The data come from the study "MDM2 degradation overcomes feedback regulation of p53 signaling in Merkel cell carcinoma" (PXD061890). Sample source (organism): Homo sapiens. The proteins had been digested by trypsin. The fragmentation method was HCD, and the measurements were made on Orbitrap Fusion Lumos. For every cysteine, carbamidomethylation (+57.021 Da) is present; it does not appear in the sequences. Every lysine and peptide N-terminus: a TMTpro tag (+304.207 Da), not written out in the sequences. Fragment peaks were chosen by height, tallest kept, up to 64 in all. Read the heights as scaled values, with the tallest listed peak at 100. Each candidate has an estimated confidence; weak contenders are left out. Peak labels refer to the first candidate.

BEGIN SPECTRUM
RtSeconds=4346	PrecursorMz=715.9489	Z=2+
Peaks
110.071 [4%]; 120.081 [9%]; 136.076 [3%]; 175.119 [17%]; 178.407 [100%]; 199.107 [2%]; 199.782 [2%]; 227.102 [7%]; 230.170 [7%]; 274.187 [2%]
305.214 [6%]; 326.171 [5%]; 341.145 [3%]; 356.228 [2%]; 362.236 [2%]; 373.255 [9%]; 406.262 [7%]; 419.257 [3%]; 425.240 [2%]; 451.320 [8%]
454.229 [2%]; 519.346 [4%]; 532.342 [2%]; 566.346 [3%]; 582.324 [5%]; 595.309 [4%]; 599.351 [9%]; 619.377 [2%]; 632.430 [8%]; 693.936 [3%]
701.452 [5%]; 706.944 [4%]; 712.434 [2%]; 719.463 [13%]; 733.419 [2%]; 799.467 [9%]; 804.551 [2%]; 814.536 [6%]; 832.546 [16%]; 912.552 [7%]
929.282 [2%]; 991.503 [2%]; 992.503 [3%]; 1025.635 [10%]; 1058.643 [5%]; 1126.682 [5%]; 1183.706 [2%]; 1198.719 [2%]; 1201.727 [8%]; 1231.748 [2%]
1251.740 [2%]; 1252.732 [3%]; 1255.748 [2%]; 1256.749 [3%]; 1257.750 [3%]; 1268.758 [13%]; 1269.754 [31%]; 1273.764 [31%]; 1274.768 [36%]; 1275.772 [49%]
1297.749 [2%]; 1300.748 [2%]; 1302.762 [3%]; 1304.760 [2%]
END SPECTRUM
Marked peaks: 175.119 is y1+ | 274.187 is y2+ | 373.255 is y3+ | 599.351 is y5+ | 712.434 is y6+ | 799.467 is y7+ | 912.552 is y8+ | 1025.635 is y9+ | 406.262 is b1+ | 519.346 is b2+ | 632.430 is b3+ | 719.463 is b4+ | 832.546 is b5+ | 1058.643 is b7+ | 356.228 is y3-NH3+ | 582.324 is y5-NH3+ | 701.452 is b4-H2O+ | 814.536 is b5-H2O+ | 804.551 is a5+ | 706.944 is p-H2O++ | 326.171 is int(PEV) | 425.240 is int(PEVV) | 305.214 is cleaved tag
Top hit: TLLSIPEVVR (prob. 0.99)
Calculated monoisotopic mass: 1429.8829 Da
Precursor error: +0.2 ppm
Share of listed intensity explained: 30%
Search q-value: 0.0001
Protein match: Sperm-associated antigen 5 (SPAG5, Q96R06)
Location: 1171-1180
Precursor neutral mass: 1429.883 Da